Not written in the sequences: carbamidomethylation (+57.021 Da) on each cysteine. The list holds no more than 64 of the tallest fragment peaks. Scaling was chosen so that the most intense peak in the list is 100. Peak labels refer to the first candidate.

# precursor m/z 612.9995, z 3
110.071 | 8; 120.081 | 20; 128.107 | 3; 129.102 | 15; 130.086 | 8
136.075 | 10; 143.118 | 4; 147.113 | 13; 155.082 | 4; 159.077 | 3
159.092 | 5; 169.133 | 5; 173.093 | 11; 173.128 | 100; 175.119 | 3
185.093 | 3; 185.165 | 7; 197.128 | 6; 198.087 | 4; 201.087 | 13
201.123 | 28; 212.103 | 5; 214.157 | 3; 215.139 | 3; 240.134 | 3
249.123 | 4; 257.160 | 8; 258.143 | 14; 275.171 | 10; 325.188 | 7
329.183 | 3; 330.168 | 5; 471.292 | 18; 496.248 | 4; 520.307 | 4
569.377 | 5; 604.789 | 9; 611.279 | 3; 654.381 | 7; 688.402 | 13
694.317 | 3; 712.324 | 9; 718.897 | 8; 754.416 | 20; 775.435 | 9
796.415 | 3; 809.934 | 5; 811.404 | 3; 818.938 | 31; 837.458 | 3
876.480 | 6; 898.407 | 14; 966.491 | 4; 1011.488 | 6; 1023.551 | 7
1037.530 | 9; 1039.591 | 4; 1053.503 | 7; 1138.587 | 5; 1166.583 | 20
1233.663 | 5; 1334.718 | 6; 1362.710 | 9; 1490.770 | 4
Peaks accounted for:
* 147.113 = y1
* 275.171 = y2
* 471.292 = y4
* 654.381 = y11++
* 718.897 = y12++
* 754.416 = y13++
* 818.938 = y14++
* 201.123 = b2
* 330.168 = b3
* 129.102 = y1-H2O
* 130.086 = y1-NH3
* 257.160 = y2-H2O
* 258.143 = y2-NH3
* 809.934 = y14-H2O++
* 173.128 = a2
* 169.133 = int(PV-CO)
* 173.093 = int(EA-CO)
* 197.128 = int(PV)
* 201.087 = int(EA)
* 325.188 = int(PVQ)
* 120.081 = immonium F
* 136.075 = immonium Y
Candidate peptides:
1. SLEAEGFRVTYLPVQK [0.90]
PTMs: none; Chemical formula: C84H133N21O25; Explained intensity: 60%; Backbone bonds with an ion: 7 of 15; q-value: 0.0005; Source protein: Cysteine desulfurase (Nfs1, Q9Z1J3); Location: 167-182; Organism: Mus musculus; Measured neutral mass: 1835.977 Da; Residues the ladder does not order: S1-L2, G6-L12, P13-V14

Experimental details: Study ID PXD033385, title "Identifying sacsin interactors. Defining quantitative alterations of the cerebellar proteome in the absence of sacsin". The study's record names Homo sapiens and Mus musculus. Digestion of the proteins employed trypsin. Tandem mass spectra were obtained by HCD.